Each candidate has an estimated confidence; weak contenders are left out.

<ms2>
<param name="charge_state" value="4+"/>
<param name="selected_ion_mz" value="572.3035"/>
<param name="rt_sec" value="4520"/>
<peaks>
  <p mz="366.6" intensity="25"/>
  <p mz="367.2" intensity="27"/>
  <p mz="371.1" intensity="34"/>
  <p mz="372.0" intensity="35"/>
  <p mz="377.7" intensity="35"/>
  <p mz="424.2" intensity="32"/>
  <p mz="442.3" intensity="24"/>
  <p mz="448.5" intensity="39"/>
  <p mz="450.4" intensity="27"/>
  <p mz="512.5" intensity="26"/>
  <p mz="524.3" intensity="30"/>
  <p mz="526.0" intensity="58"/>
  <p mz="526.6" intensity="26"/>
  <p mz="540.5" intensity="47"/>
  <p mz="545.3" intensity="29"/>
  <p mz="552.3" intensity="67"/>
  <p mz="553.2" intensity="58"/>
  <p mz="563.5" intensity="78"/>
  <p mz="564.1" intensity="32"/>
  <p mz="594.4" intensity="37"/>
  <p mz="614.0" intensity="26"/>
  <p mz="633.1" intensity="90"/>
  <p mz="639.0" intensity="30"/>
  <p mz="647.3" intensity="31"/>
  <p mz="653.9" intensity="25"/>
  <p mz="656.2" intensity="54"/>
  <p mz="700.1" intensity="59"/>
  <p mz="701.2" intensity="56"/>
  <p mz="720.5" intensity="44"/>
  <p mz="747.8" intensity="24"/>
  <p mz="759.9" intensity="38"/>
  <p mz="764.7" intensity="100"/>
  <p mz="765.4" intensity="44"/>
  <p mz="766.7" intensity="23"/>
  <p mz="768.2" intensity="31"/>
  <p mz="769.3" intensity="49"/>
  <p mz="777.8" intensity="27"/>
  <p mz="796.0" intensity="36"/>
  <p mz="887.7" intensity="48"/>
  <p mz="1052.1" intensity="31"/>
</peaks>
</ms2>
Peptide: [TMT6plex]-VLMSVQYFLEDVD[Dehydrated]C[Carbamidomethyl]K[TMT6plex] [good, 85%]; alternatively anything else [speculative, 15%]
Molecular formula: C98[13C]8H166N20[15N]2O29S2
Calculated mass: 2285.1842 Da
Matched intensity: 25%
Protein match: Protein kinase C delta type (PRKCD, Q05655)
Location: 114-128
Residues the ladder does not order: V1-L2, M3-V5, F8-L9, V12-K15
Peak assignments: 764.7: y10++; 526.0: b7++; 656.2: b9++; 887.7: b6; 720.5: b10++; 545.3: y7++ or a3; 367.2: y4++; 777.8: b11++; 442.3: b2

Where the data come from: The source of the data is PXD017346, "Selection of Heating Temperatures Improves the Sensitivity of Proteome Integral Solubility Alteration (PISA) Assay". The sample was obtained from Homo sapiens. Sample conditions: material: cell line lysate. The enzyme used for digestion was trypsin. Spectra were recorded on Orbitrap Fusion using CID fragmentation. Fragment m/z values are accurate only to about 0.5.